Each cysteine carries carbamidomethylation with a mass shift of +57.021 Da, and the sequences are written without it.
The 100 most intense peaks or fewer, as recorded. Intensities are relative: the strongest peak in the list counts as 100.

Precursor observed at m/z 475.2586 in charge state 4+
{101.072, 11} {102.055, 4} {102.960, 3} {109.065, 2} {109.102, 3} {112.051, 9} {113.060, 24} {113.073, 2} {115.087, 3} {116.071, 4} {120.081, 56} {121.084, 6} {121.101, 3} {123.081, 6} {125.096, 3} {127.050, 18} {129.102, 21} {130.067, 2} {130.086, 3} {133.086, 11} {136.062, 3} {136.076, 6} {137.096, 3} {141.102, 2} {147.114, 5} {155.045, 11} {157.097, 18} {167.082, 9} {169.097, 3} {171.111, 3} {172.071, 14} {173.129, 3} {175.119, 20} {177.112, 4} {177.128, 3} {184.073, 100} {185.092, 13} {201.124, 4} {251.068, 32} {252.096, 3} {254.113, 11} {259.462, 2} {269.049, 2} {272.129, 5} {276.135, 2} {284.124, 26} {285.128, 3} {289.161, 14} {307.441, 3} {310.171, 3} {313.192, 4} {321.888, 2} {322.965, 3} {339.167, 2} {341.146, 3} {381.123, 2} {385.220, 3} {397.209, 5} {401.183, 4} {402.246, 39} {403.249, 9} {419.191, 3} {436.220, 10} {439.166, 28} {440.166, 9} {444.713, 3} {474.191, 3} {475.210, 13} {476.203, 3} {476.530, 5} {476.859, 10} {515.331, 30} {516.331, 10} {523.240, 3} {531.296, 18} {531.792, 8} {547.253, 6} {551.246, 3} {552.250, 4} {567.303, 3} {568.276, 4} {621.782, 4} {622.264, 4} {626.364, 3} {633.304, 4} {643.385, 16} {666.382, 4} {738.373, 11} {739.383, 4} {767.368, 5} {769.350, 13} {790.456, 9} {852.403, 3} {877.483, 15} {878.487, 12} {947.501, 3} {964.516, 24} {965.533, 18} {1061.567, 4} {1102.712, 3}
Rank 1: GNPADLLGVPSSFQILNR [near certain, 99%]
PTMs: none; Molecular formula: C84H136N24O26; Mass error: -0.2 ppm; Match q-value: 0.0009
Peaks accounted for:
120.081	imm(F)
402.246	y3
515.331	y4
284.124	internal-PAD
964.516	y8
175.119	y1
531.296	y9^2
643.385	y5
877.483	y7
289.161	y2
172.071	b2
878.487	y7 13C
738.373	b8
155.045	b2-NH3
101.072	imm(Q)
516.331	y4 13C
403.249	y3 13C
790.456	y6
547.253	internal-PSSFQ
121.084	imm(F) 13C
397.209	internal-PADL
568.276	b6
1061.567	y9
385.220	y3-NH3
626.364	y5-NH3
551.246	b6-NH3
285.128	internal-PAD 13C
947.501	y8-NH3
419.191	internal-PSSF
252.096	b3-NH3

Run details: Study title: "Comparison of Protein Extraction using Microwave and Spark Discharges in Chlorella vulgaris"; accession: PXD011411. Source organism: Chlorella vulgaris. Sample conditions: material: whole cells; treatment: spark discharge; extract: pellet; time: directly processed. enzyme=trypsin. Acquisition details: instrument Q Exactive, fragmentation HCD.